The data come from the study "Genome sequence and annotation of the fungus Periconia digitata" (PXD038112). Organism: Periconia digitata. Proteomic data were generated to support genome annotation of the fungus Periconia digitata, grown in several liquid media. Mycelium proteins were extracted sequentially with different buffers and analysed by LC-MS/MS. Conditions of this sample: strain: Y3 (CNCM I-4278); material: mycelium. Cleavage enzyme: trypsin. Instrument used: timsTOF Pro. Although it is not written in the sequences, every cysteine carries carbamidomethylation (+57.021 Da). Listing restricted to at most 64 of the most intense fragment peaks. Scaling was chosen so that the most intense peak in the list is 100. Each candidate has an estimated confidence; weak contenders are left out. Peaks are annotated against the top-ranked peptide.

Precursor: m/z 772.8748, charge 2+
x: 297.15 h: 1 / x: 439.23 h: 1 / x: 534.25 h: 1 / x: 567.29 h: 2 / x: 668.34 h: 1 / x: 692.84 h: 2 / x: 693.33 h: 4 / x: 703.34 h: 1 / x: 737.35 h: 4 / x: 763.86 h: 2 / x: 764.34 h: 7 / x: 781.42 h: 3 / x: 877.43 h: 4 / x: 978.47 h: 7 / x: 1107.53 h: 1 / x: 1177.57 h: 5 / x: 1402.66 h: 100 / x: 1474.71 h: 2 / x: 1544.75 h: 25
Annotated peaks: y4 (534.25) | y6 +TE (764.34) | y7 +I (877.43) | y8 +T (978.47) | y10 +AQ (1177.57) | y13 +PGA (1402.66) | y14++ +A (737.35) | b4 (297.15) | b6 +AA (439.23) | b7 +Q (567.29) | b8 +T (668.34) | b9 +I (781.42) | y13-H2O++ (692.84) | y13-NH3++ (693.33) | precursor-H2O++ (763.86) | precursor (1544.75)
Proposed peptide: AAPGAAQTITETEER - 0.99
Modifications: none
Calculated monoisotopic mass: 1543.7478 Da
Mass error: -8.3 ppm
Explained intensity: 97%
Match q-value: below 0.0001
Protein match: Sm protein B (PDIGIT_LOCUS15001, A0A9W4UVP5)
Location: 59-73
Organism: Periconia digitata
Neutral mass: 1543.735 Da